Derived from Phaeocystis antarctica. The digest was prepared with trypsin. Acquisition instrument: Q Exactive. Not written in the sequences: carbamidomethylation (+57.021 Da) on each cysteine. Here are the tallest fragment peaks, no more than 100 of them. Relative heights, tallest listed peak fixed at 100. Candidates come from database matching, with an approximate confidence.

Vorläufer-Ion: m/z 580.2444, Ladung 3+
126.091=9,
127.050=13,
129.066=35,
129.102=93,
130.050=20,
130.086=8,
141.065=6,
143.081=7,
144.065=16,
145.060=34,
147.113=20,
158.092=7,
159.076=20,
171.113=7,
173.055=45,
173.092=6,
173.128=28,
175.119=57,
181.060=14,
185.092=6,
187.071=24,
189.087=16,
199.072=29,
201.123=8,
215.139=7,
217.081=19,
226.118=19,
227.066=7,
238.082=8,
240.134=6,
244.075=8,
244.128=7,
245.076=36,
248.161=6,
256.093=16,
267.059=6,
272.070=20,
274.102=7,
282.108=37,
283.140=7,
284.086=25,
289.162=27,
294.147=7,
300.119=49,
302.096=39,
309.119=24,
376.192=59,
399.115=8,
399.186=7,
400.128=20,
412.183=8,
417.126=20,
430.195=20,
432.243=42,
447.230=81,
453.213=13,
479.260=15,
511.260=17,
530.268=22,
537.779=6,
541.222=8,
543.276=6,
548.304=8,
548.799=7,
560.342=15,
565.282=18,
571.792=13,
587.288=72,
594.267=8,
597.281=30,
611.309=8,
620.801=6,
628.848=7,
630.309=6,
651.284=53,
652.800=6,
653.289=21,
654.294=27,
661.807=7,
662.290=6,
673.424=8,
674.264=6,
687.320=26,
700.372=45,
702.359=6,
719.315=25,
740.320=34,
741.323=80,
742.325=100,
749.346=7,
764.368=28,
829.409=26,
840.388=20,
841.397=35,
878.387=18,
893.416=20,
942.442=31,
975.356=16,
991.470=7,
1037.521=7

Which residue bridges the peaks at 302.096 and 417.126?
A gap of 115.030 fits aspartate (D), residue mass 115.027.

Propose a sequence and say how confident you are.
DGEDEGDKELGM(ox)ASGGR (confidence 99%)

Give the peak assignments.
  145.060 a2
  158.092 y1-NH3
  173.055 b2
  175.119 y1
  274.102 a3
  284.086 b3-H2O
  289.162 y3
  302.096 b3
  376.192 y4
  399.115 b4-H2O
  417.126 b4
  430.195 int(EGDK)
  447.230 y5
  479.260 y10-CH4SO^2
  511.260 y10^2
  530.268 y6-CH4SO
  565.282 y12-CH4SO^2
  587.288 y7-CH4SO
  594.267 y6
  597.281 y12^2
  651.284 y7
  652.800 y13-H2O^2
  653.289 y13-NH3^2
  661.807 y13^2
  687.320 y14-CH4SO^2
  700.372 y8-CH4SO
  719.315 y14^2
  764.368 y8
  829.409 y9-CH4SO
  893.416 y9
  975.356 b9

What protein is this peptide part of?
EF-hand domain-containing protein (PANT1444_LOCUS8925, A0A7S0HJ99), residues 201 to 217.

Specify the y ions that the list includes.
y1, y3, y4, y5, y6, y7, y8, y9, y10, y12, y13 and y14.